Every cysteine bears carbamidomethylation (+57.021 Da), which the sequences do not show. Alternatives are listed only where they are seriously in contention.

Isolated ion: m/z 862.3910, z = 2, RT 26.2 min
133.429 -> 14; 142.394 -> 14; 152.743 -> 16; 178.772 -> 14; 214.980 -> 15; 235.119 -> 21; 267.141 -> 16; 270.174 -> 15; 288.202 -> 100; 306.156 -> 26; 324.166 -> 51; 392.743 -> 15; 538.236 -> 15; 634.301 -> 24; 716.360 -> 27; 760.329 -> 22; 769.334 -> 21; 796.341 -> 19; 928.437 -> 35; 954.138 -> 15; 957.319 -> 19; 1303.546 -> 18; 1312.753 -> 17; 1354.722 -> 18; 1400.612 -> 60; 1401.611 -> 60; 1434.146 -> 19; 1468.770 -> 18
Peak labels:
| m/z | ion |
|---|---|
| 235.119 | HP internal |
| 288.202 | y(2) |
| 306.156 | b(3)-H2O |
| 324.166 | b(3) |
| 716.360 | y(6) |
| 760.329 | y(13)-H2O 2+ |
| 769.334 | y(13) 2+ |
| 796.341 | b(7) |
| 928.437 | y(8) |
| 1303.546 | y(11) |
| 1400.612 | y(12) |
| 1401.611 | y(12) isotope |
Shortlist: {"VSHPSCQPDTPDDLR": "good"}
Modifications: only the fixed ones
Chemical formula: C70H110N22O27S
Calculated monoisotopic mass: 1722.7631 Da
Cleavages seen: 6 of 14
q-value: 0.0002
Species: Sparus aurata

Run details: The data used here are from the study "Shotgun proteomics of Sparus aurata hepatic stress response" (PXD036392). Sample from Sparus aurata. Label-free shotgun proteomics of gilthead seabream liver to characterise the hepatic stress response. Three separate trials (overcrowding, repeated net handling with air exposure, and hypoxia) each compared a control group with a challenged group in triplicate tanks, with two fish sampled per tank. Conditions of this sample: material: liver; trial: hypoxia; time: 48 h. The protein sample was treated with trypsin for digestion. Note that the instrument was Q Exactive.